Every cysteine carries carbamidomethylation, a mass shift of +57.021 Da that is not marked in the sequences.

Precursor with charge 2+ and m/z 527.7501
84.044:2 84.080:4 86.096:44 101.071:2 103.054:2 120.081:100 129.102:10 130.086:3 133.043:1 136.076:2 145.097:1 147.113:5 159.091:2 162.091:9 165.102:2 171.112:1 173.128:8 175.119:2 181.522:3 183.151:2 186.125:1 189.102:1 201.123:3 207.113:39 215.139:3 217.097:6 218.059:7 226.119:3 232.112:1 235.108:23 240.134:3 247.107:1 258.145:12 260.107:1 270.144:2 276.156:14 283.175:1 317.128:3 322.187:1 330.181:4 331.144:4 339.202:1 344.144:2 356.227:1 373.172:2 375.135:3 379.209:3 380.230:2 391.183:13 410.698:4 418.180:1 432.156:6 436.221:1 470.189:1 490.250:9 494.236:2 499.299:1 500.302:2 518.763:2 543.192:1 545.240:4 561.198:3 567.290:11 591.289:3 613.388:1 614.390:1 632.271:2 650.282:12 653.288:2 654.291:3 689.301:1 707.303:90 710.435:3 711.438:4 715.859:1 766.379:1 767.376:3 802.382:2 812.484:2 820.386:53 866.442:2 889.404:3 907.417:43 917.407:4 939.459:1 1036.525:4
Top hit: FSLGCVDEK (uncertain, 50%); or FSIGCVDEK (uncertain, 50%)
The I/L forms fit the peaks equally well.
Peaks accounted for (first sequence): y1 at 147.113; y2 at 276.156; y3 at 391.183; y4 at 490.250; y5 at 650.282; y6 at 707.303; y7 at 820.386; y7²⁺ at 410.698; y8 at 907.417; b2 at 235.108; y1-H2O at 129.102; y1-NH3 at 130.086; y2-H2O at 258.145; y3-H2O at 373.172; y5-H2O at 632.271; y5-NH3²⁺ at 317.128; y7-H2O at 802.382; y8-H2O at 889.404; b2-H2O at 217.097; b3-H2O at 330.181; a2 at 207.113; LG internal at 171.112; SL-CO internal at 173.128; SL internal at 201.123; GC internal at 218.059; CV-CO internal at 232.112; CV internal at 260.107; LGC internal at 331.144; VDE internal at 344.144; CVD internal at 375.135; GCVD internal at 432.156; immonium E-H2O at 84.044; immonium K-NH3 at 84.080; immonium L/I at 86.096; immonium F at 120.081; immonium C(cam) at 133.043

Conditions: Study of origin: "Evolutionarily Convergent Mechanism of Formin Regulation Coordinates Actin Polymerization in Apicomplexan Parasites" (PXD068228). The origin of the sample is Toxoplasma gondii ME49. Sample details: strain: ME49; extract: in-gel tryptic digest. Cleavage enzyme: trypsin. Instrument used: Orbitrap Eclipse.